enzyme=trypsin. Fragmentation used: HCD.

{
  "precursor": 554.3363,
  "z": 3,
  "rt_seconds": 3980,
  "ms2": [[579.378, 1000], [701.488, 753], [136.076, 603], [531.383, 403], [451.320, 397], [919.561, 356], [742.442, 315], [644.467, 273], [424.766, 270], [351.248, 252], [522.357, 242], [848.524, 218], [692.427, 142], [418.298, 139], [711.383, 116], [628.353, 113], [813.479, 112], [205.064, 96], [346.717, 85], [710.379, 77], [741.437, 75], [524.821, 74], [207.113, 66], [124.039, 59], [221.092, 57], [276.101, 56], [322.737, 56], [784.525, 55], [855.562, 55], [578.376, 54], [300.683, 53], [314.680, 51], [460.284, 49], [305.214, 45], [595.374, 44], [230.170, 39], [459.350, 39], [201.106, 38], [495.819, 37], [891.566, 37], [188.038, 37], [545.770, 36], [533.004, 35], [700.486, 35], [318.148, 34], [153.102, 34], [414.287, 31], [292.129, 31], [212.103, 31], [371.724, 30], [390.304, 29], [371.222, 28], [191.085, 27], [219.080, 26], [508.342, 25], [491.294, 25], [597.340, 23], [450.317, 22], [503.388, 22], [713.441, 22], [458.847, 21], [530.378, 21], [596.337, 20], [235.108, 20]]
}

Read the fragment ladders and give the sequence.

The precursor at m/z 554.3363, charge 3+, has a neutral mass of 1659.987 Da.

y series, read from the C-terminus, starting from water plus a proton (19.018):
y1 451.320: +432.302 = K(+304.21)
y2 522.357: +71.037 = A
y3 579.378: +57.021 = G
y4 742.442: +163.064 = Y
y5 813.479: +71.037 = A
What remains between the final y ion and the whole peptide (MH+)? 847.52 = a gap, left open

b series, read from the N-terminus, beginning at a proton (1.007):
b1 418.298: +417.291 = L/I with the terminal +304.21
b2 531.383: +113.085 = L/I
b3 644.467: +113.084 = L/I
b4 701.488: +57.021 = G
b5 848.524: +147.036 = M(+15.99)
b6 919.561: +71.037 = A

The peptide matched here is [+304.2071]-LIIGM[+15.9949]AYGAK[+304.2071]; its mass is calculated as 1659.988 Da. These steps cannot tell L from I.

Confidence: 99%
Fragment assignments: 136.08 imm Y; 191.09 int. M[+15.9949]A-CO; 205.06 int. GM[+15.9949]; 207.11 int. AY-CO; 219.08 int. M[+15.9949]A; 221.09 int. YG; 235.11 int. AY; 276.10 int. GM[+15.9949]A; 292.13 int. AYG; 305.21 tag ion; 318.15 int. IGM[+15.9949]; 371.72 y4(2+); 390.30 a1; 418.30 b1; 451.32 y1; 503.39 a2; 522.36 y2; 531.38 b2; 533.00 precursor-CH4SO(3+); 579.38 y3; 644.47 b3; 701.49 b4; 742.44 y4; 784.53 b5-CH4SO; 813.48 y5; 848.52 b5; 855.56 b6-CH4SO; 891.57 a6; 919.56 b6